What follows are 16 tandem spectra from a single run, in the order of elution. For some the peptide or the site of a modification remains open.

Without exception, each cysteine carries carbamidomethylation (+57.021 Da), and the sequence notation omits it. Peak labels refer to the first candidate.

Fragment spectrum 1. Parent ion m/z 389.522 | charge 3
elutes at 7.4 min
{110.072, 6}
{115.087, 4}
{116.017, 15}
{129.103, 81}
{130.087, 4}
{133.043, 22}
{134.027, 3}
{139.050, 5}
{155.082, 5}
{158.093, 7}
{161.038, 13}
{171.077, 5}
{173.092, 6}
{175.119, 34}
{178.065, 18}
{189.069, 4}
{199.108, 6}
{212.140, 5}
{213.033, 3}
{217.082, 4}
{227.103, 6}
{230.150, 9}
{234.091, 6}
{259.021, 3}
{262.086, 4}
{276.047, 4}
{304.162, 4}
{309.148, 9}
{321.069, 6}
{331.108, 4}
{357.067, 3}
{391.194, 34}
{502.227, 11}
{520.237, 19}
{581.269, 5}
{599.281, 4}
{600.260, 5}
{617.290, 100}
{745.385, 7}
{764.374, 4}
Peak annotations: {"175.119": "y1", "764.374": "y6", "158.093": "y1-17", "600.260": "b6-18", "173.092": "a2"}
Possible identities:
* AETTSQDKMR [60%]
* TATNNTLM(ox)ER [15%]
* something unlisted [25%]
Likely interfering peptide: CCTKPESER (3+), giving y2 304.162, b2 321.069, y3 391.194, y4 520.237, y5 617.290, y6 745.385

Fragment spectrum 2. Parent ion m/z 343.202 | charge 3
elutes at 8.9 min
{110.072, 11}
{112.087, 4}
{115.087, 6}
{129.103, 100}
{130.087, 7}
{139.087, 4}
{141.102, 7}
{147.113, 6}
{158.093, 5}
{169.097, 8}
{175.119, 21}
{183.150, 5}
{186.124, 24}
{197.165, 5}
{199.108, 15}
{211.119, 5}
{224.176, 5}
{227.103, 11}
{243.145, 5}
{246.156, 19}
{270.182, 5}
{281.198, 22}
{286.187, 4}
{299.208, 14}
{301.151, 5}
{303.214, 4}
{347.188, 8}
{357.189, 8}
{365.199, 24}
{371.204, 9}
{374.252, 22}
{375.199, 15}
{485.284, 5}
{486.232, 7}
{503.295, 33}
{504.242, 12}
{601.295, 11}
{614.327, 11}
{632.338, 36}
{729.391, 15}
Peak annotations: {"147.113": "y1", "303.214": "y2", "374.252": "y3", "503.295": "y4", "632.338": "y5", "729.391": "y6", "365.199": "y6^2", "186.124": "b2", "299.208": "b3", "129.103": "y1-18", "130.087": "y1-17", "286.187": "y2-17", "485.284": "y4-18", "243.145": "y4-18^2", "614.327": "y5-18", "169.097": "b2-17", "281.198": "b3-18", "141.102": "b3-18^2", "199.108": "PE-28 internal", "227.103": "PE internal", "357.189": "EAR internal", "486.232": "EEAR internal", "112.087": "imm. R-17"}
Possible identities:
* GKLPEEARK [99%]

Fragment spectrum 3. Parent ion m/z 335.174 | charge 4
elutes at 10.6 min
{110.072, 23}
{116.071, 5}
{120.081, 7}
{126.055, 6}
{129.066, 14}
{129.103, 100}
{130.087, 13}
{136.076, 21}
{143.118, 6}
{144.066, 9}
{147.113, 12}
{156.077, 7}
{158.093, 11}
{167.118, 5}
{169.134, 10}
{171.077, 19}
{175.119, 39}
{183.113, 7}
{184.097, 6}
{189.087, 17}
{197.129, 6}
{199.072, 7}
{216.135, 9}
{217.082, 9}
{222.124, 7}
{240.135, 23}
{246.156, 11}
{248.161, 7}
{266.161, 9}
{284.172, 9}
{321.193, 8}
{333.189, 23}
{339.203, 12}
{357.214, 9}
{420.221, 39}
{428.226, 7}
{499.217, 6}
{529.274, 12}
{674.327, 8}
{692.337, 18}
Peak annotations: {"147.113": "y1", "284.172": "y2", "428.226": "y4", "529.274": "y5", "692.337": "y6", "129.103": "y1-18", "130.087": "y1-17", "266.161": "y2-18", "674.327": "y6-18", "197.129": "b2-18", "110.072": "imm. H", "136.076": "imm. Y"}
Possible identities:
* LTDTSKYTGSHK [90%]

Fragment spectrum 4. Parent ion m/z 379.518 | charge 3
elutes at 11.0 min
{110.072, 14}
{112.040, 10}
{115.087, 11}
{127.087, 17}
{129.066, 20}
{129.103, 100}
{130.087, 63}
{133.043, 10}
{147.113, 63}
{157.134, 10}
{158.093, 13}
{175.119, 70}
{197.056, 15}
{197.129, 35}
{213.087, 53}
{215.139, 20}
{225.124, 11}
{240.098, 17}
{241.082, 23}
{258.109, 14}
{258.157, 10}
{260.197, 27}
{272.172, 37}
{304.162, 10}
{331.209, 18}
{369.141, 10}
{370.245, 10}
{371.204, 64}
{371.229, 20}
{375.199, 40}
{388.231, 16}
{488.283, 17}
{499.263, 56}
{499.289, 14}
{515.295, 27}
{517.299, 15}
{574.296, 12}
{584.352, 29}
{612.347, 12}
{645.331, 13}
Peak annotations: {"175.119": "y1", "304.162": "y2", "375.199": "y3", "488.283": "y4", "158.093": "y1-17", "133.043": "imm. C(cam)"}
Possible identities:
* GKDTSCLAER [90%]

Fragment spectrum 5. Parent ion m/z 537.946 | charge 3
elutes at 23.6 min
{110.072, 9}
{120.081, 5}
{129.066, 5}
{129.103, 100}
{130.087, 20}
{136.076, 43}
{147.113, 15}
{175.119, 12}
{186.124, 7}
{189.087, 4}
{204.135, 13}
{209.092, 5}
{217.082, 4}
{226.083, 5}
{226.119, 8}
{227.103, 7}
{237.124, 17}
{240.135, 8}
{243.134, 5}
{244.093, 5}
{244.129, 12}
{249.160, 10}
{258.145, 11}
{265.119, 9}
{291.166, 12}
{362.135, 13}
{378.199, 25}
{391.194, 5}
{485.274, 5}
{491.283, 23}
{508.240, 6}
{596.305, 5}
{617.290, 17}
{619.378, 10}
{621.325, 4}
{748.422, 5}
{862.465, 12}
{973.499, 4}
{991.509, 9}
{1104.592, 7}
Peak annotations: {"147.113": "y1", "204.135": "y2", "291.166": "y3", "378.199": "y4", "491.283": "y5", "619.378": "y6", "748.422": "y7", "862.465": "y8", "991.509": "y9", "1104.592": "y10", "244.129": "b2", "508.240": "b4", "621.325": "b5", "129.103": "y1-18", "130.087": "y1-17", "186.124": "y2-18", "973.499": "y9-18", "226.119": "b2-18", "227.103": "b2-17", "189.087": "DT-28 internal", "217.082": "DT internal", "226.083": "EN-18 internal", "237.124": "TY-28 internal", "240.135": "EK-18 internal", "243.134": "LE internal", "244.093": "EN internal", "258.145": "EK internal", "265.119": "TY internal", "485.274": "NEKL internal", "136.076": "imm. Y"}
Possible identities:
* KDTYLENEKLSSGK [99%]

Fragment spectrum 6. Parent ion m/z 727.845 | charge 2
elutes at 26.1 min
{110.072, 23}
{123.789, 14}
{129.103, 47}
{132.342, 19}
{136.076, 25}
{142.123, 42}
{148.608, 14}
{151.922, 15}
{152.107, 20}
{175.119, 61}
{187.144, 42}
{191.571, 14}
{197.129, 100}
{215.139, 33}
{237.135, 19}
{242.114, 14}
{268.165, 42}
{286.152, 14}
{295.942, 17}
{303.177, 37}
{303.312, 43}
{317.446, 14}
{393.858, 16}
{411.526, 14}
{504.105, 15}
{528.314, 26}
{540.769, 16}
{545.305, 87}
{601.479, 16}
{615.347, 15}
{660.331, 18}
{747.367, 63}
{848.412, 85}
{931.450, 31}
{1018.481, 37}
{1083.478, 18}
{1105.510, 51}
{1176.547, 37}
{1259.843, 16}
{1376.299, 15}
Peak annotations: {"175.119": "y1", "303.177": "y2", "545.305": "y4", "660.331": "y5", "747.367": "y6", "848.412": "y7", "215.139": "b2", "286.152": "y2-17", "931.450": "y8-64", "1018.481": "y9-64", "1105.510": "y10-64", "1176.547": "y11-64", "197.129": "b2-18", "268.165": "b3-18", "187.144": "a2"}
Possible identities:
* LTASSM(ox)TSDLEQR [99%]

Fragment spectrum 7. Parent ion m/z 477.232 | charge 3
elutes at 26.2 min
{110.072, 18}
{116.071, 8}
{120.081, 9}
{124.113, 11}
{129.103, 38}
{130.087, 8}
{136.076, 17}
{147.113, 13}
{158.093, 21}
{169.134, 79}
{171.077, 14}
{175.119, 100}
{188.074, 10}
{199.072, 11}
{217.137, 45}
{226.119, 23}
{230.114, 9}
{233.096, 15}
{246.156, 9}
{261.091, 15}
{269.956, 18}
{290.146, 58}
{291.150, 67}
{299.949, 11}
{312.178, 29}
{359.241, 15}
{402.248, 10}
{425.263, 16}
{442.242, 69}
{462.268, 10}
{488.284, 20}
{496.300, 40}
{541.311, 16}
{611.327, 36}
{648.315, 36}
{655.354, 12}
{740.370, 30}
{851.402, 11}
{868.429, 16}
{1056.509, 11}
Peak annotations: {"175.119": "y1", "312.178": "y2", "425.263": "y3", "496.300": "y4", "611.327": "y5", "740.370": "y6", "868.429": "y7", "1056.509": "y9", "158.093": "y1-17", "851.402": "y7-17", "217.137": "a2", "110.072": "imm. H"}
Possible identities:
* IMESTQEDALHR [99%]
Likely interfering peptide: RGLDVNKCEIAR (3+), giving y2 246.156, y3 359.241, b4 442.242, y4 488.284, b5 541.311, y5 648.315, b6 655.354

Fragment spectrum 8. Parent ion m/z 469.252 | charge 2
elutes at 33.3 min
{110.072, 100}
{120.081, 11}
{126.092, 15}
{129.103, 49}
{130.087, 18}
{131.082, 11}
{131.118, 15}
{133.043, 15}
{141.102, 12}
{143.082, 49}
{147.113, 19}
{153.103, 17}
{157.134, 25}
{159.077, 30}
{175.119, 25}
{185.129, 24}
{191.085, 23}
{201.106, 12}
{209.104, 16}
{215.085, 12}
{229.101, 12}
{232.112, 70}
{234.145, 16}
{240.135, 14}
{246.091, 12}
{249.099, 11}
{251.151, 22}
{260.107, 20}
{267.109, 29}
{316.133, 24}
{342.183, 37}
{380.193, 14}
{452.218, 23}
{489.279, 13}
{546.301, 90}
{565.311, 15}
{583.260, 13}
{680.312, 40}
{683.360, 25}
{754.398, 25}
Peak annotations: {"175.119": "y1", "452.218": "y3", "565.311": "y4", "260.107": "b2", "133.043": "a1", "232.112": "a2"}
Possible identities:
* CVILNYR [90%]

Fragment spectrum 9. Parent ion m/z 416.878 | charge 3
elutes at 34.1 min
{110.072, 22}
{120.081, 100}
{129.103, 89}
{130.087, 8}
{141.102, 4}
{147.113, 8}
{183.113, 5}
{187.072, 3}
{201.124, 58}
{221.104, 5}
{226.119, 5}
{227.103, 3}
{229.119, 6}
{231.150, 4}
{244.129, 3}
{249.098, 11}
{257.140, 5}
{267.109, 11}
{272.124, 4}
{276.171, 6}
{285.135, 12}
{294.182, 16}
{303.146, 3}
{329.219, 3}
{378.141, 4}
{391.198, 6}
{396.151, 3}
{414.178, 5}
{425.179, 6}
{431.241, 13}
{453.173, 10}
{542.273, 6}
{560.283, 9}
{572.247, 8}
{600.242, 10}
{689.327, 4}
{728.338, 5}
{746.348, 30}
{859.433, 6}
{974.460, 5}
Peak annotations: {"147.113": "y1", "294.182": "y2", "560.283": "y4", "689.327": "b5", "129.103": "y1-18", "130.087": "y1-17", "542.273": "y4-18", "378.141": "EHE-18 internal", "396.151": "EHE internal", "414.178": "HEF internal", "110.072": "imm. H", "120.081": "imm. F"}
Possible identities:
* KM(ox)QREHEFK [90%]
Likely interfering peptide: FKDLGEEHFK (3+), giving b2 276.171, b3 391.198, y3 431.241, y6 746.348, y7 859.433, y8 974.460

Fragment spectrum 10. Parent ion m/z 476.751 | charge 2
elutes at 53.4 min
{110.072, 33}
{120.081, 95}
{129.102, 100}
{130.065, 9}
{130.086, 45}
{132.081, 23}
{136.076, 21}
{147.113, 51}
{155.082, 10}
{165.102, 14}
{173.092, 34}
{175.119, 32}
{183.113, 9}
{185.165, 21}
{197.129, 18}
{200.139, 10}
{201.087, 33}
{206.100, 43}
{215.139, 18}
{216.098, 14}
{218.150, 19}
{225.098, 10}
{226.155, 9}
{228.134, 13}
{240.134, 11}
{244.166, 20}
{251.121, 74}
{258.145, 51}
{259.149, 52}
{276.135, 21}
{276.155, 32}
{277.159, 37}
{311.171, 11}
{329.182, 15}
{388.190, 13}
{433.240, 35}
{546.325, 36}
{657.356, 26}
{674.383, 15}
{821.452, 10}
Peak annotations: {"147.113": "y1", "218.150": "y2", "433.240": "y4", "546.325": "y5", "674.383": "y6", "821.452": "y7", "129.102": "y1-18", "130.086": "y1-17", "200.139": "y2-18", "329.182": "y3-17", "657.356": "y6-17", "251.121": "a2", "120.081": "imm. F"}
Possible identities:
* MFQLSQAK [99%]

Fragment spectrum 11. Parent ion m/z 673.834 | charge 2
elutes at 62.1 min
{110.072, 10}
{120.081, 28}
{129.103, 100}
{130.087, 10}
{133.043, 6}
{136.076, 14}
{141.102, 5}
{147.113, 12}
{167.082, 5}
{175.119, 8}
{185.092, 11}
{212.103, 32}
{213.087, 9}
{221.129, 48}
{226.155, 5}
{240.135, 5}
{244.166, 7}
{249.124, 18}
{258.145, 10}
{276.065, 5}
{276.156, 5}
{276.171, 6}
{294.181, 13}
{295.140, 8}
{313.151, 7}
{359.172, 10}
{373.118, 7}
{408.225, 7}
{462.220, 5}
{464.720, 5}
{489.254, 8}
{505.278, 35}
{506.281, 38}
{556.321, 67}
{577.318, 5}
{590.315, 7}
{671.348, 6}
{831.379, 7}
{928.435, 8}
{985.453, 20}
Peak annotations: {"175.119": "y1", "556.321": "y5", "671.348": "y6", "831.379": "y7", "928.435": "y8", "464.720": "y8^2", "985.453": "y9", "249.124": "b2", "221.129": "a2", "373.118": "PCD internal", "120.081": "imm. F", "133.043": "imm. C(cam)"}
Possible identities:
* TFLGPCDPNVAR [99%]

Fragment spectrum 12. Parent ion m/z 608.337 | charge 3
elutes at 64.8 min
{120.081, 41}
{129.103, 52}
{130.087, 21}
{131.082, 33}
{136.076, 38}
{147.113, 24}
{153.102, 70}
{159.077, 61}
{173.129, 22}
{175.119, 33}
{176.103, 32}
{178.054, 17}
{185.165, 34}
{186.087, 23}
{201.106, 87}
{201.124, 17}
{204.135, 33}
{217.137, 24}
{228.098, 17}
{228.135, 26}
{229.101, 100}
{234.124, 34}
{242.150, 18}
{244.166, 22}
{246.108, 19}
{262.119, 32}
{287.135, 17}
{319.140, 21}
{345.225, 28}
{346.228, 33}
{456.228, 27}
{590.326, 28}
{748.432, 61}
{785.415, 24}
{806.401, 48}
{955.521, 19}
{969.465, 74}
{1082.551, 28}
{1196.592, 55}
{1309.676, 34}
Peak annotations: {"175.119": "y1", "748.432": "y7", "159.077": "b2", "246.108": "b3", "228.098": "b3-18", "131.082": "a2"}
Possible identities:
* TGSLQLSSTSIGTSSLKR [60%]
* something unlisted [40%]
Likely interfering peptide: TGQPMINLYTDRETGK (3+), giving y1 147.113, y2 204.135, b3 287.135, y5 590.326, y7 806.401, y8 969.465, y9 1082.551, y10 1196.592, y11 1309.676

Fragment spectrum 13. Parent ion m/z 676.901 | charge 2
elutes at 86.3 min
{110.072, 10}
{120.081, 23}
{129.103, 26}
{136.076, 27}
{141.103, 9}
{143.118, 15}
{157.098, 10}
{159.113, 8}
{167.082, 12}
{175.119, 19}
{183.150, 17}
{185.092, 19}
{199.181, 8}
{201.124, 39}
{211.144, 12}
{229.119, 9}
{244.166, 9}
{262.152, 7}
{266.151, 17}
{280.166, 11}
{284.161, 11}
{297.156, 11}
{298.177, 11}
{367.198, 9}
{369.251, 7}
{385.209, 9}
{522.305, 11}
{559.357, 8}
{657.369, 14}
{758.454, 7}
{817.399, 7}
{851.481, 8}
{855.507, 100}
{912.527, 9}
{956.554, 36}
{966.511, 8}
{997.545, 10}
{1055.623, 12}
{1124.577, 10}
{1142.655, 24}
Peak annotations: {"175.119": "y1", "559.357": "y5", "758.454": "y7", "855.507": "y8", "956.554": "y9", "1055.623": "y10", "1142.655": "y11", "211.144": "b2", "298.177": "b3", "280.166": "b3-18", "183.150": "a2", "157.098": "PS-28 internal", "167.082": "PS-18 internal", "185.092": "PS internal", "201.124": "VT internal", "266.151": "PSV-18 internal", "284.161": "PSV internal", "297.156": "PAQ internal", "385.209": "PSVT internal"}
Possible identities:
* LPSVTPAQIVTAR [99%]

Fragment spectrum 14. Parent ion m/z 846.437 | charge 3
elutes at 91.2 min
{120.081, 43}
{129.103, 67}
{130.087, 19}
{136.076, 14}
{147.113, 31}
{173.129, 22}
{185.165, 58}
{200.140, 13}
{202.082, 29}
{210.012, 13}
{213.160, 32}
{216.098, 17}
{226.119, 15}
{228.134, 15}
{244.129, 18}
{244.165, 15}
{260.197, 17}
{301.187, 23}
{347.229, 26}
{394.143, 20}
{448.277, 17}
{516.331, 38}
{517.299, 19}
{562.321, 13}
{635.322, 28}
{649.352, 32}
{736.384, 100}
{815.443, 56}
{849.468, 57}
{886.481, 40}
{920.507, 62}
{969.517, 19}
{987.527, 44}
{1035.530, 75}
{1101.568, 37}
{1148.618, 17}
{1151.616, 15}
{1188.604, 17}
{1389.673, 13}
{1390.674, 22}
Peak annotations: {"147.113": "y1", "260.197": "y2", "347.229": "y3", "448.277": "y4", "562.321": "y5", "649.352": "y6", "736.384": "y7", "849.468": "y8", "920.507": "y9", "1035.530": "y10", "1148.618": "y11", "213.160": "b2", "516.331": "b4", "815.443": "b7", "886.481": "b8", "987.527": "b9", "1101.568": "b10", "1188.604": "b11", "1389.673": "b13", "129.103": "y1-18", "130.087": "y1-17", "969.517": "b9-18", "185.165": "a2", "200.140": "NL-28 internal", "202.082": "NS internal", "216.098": "TN internal", "228.134": "NL internal", "120.081": "imm. F"}
Possible identities:
* VLFRPSDATNSSNLDALSSNTSLK [99%]

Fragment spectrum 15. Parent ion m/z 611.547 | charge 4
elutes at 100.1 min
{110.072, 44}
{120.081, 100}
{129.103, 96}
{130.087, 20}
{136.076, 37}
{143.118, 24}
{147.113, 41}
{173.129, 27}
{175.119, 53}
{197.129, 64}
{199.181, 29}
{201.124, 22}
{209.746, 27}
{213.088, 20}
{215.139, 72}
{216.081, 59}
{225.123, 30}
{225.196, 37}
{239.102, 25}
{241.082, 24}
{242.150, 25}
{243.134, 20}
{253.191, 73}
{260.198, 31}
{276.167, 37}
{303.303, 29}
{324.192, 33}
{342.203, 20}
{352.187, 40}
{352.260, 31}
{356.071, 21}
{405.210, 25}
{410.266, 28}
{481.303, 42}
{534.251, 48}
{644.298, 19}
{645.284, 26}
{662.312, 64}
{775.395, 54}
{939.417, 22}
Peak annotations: {"175.119": "y1", "276.167": "y2", "405.210": "y3", "534.251": "y4", "662.312": "y5", "775.395": "y6", "243.134": "b2", "644.298": "y5-18", "645.284": "y5-17", "225.123": "b2-18", "215.139": "a2", "110.072": "imm. H"}
Possible identities:
* ELSSAESQLHDTQELLQEETR [90%]

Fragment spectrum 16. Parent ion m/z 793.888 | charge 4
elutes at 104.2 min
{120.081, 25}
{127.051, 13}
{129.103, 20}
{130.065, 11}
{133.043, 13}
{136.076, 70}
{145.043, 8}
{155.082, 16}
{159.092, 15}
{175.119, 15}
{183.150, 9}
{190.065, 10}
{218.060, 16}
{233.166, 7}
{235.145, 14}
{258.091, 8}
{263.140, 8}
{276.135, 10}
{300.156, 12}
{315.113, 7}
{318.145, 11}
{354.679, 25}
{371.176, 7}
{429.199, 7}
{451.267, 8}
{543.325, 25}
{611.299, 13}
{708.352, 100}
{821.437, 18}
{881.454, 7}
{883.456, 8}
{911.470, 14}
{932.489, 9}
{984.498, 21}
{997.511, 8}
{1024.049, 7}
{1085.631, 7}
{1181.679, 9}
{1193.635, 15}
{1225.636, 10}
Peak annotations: {"175.119": "y1", "451.267": "y3", "611.299": "y4", "708.352": "y5", "354.679": "y5^2", "821.437": "y6", "984.498": "y7", "1225.636": "y20^2", "218.060": "b2", "315.113": "b3", "1193.635": "y20-64^2", "133.043": "a1", "190.065": "a2", "155.082": "GP internal", "235.145": "VY-28 internal", "258.091": "PC internal", "263.140": "VY internal", "318.145": "PGY internal", "371.176": "LPC internal", "136.076": "imm. Y"}
Possible identities:
* CGPGYSTPLEAM(ox)KGPREEIVYLPCIYR [90%]

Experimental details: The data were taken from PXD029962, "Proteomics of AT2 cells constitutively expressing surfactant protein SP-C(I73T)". The sample originates from Mus musculus. The peptides result from digestion with trypsin. Spectra were recorded on Q Exactive HF using HCD fragmentation.